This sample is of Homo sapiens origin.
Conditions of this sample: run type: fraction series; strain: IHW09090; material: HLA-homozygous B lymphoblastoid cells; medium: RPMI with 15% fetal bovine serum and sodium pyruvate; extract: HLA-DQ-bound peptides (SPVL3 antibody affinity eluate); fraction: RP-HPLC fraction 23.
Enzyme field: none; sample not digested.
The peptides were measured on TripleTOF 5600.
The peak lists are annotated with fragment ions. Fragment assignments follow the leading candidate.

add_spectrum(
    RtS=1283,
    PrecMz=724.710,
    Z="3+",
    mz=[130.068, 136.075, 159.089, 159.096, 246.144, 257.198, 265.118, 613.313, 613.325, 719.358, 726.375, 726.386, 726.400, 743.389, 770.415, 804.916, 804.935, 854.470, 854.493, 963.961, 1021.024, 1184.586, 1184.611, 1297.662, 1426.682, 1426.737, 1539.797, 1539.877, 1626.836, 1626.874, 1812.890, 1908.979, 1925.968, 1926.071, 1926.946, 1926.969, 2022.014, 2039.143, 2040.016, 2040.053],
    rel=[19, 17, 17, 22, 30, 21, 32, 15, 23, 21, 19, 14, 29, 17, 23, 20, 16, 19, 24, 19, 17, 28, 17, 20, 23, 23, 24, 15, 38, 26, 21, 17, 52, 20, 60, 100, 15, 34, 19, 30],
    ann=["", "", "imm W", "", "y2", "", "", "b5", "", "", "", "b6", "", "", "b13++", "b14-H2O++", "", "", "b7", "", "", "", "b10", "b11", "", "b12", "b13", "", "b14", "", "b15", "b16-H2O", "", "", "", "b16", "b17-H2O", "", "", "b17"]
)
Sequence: AEQQRLKSQDLELSWNLN
Est. probability: 99%
Theoretical neutral mass: 2171.0971 Da
Explained intensity: 44%
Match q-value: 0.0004
Protein match: Low affinity immunoglobulin epsilon Fc receptor (FCER2, P06734)
Taxon: Homo sapiens
Residues the ladder does not order: A1-R5, S8-D10